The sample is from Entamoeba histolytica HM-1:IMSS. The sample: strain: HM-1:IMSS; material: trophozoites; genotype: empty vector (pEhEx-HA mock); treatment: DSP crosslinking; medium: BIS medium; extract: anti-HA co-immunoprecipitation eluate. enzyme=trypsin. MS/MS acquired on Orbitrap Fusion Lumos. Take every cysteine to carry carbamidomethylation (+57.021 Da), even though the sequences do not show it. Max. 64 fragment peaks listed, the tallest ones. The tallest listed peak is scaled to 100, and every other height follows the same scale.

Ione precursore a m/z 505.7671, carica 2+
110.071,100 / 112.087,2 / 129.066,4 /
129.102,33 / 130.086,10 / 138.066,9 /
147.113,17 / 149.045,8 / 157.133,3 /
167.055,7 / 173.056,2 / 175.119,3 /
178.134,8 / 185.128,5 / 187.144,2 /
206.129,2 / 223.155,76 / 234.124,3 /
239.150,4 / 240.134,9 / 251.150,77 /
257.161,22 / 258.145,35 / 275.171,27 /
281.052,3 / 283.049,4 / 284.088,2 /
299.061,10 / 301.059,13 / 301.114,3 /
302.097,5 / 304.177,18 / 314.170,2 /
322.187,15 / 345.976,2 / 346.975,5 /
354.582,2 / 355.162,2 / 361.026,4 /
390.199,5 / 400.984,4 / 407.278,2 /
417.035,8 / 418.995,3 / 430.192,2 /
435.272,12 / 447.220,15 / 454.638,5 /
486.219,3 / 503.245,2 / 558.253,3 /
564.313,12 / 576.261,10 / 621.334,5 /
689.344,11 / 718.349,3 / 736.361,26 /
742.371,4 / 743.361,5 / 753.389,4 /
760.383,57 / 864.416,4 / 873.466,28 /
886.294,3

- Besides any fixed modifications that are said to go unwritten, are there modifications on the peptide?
  No.

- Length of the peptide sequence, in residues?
  Peptide length = 9 residues.

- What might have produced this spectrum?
  HLALEGDQK
Confidence in the match: 0.99

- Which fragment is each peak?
  - 147.113: y1
- 275.171: y2
- 390.199: y3
- 447.220: y4
- 576.261: y5
- 689.344: y6
- 760.383: y7
- 873.466: y8
- 251.150: b2
- 322.187: b3
- 435.272: b4
- 564.313: b5
- 621.334: b6
- 736.361: b7
- 864.416: b8
- 129.102: y1-H2O
- 130.086: y1-NH3
- 257.161: y2-H2O
- 258.145: y2-NH3
- 430.192: y4-NH3
- 558.253: y5-H2O
- 742.371: y7-H2O
- 743.361: y7-NH3
- 304.177: b3-H2O
- 718.349: b7-H2O
- 223.155: a2
- 407.278: a4
- 157.133: internal LA-CO
- 173.056: internal GD
- 185.128: internal LA
- 284.088: internal EGD-H2O
- 301.114: internal GDQ
- 302.097: internal EGD
- 314.170: internal ALE
- 110.071: imm. H